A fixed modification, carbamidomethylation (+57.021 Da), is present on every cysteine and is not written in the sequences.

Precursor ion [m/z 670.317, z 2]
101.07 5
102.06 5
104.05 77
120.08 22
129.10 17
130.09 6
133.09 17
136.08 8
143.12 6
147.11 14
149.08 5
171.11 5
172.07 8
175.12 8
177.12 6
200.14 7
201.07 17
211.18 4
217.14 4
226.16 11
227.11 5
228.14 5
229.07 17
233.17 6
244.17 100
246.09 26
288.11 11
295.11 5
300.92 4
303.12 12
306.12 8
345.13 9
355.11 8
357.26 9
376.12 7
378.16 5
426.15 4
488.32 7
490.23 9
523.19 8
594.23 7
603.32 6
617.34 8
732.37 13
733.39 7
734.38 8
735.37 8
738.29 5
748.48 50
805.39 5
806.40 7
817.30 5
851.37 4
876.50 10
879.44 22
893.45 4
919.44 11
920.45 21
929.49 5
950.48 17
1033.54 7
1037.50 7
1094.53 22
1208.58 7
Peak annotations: y1 (147.11), y2 (244.17), y3 (357.26), y5 (617.34), y6 (732.37), y7 (879.44), y8 (950.48), y9 (1037.50), y10 (1094.53), y11 (1208.58), b2 (246.09), b3 (303.12), y1-H2O (129.10), y1-NH3 (130.09), y2-H2O (226.16), b2-NH3 (229.07), internal-NG (172.07), internal-DEM (376.12), internal-FDEM (523.19), immonium E (102.06), immonium M (104.05), immonium F (120.08)
Call: MNGSAFDEMIPK
Conf.: near certain, 99%
PTMs: none
Bond coverage: 10 of 11
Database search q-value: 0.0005
Protein: Putative hemin transport system permease protein HrtB (BTBSAS_10223, A0A1D2KZ04)
Taxon: Brochothrix thermosphacta
Precursor neutral mass: 1338.619 Da
Peptide ends: one end was not made by the enzyme
Order not shown by the fragments: E8-M9

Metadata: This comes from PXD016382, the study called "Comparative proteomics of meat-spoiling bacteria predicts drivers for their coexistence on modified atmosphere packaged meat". Sample details: material: bacterial cells; medium: meat simulation medium; time: exponential growth phase. Proteins were cut into peptides with trypsin. Fragmentation was carried out by HCD, with Q Exactive HF-X as the instrument.